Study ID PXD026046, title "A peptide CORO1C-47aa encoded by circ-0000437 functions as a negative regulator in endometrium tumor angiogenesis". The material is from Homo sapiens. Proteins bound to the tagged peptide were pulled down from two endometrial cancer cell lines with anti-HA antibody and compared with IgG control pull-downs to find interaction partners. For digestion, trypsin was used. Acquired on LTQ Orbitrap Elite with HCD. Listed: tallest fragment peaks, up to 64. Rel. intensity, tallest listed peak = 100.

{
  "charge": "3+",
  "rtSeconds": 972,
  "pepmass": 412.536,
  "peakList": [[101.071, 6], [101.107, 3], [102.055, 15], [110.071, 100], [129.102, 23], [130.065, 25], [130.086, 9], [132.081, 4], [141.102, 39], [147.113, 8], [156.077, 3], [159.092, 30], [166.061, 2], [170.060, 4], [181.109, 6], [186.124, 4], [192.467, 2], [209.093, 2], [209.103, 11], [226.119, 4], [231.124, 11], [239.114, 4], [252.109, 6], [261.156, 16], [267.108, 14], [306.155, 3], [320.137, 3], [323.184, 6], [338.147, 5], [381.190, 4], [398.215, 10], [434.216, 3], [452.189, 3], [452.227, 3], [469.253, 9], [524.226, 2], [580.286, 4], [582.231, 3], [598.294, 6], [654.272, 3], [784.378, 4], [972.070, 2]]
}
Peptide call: (cam)-KHEWEAHNK
Confidence: 75%
Alternative assignments: KH(cam)EWEAHNK [10%]
Same sequence; the site is what is uncertain.
Precursor neutral mass: 1234.586 Da
Annotation under the best match: 110.07 [imm(H)]; 159.09 [imm(W)]; 129.10 [y1-H2O]; 261.16 [y2]; 102.06 [imm(E)]; 267.11 [int. HE]; 209.10 [int. AH]; 398.22 [y3]; 469.25 [y4]; 130.09 [y1-NH3]; 147.11 [y1]; 598.29 [y5]; 323.18 [b2]; 252.11 [int. HN]; 181.11 [int. AH-CO]; 338.15 [int. EAH]; 381.19 [y3-NH3]; 239.11 [int. HE-CO]; 186.12 [b1]; 784.38 [y6]; 580.29 [y5-H2O]; 452.23 [b3]; 452.19 [int. EAHN]; 582.23 [int. HEWE]; 434.22 [b3-H2O]; 306.16 [b2-NH3]; 320.14 [int. EAH-H2O]; 101.11 [imm(K)]; 524.23 [int. WEAH]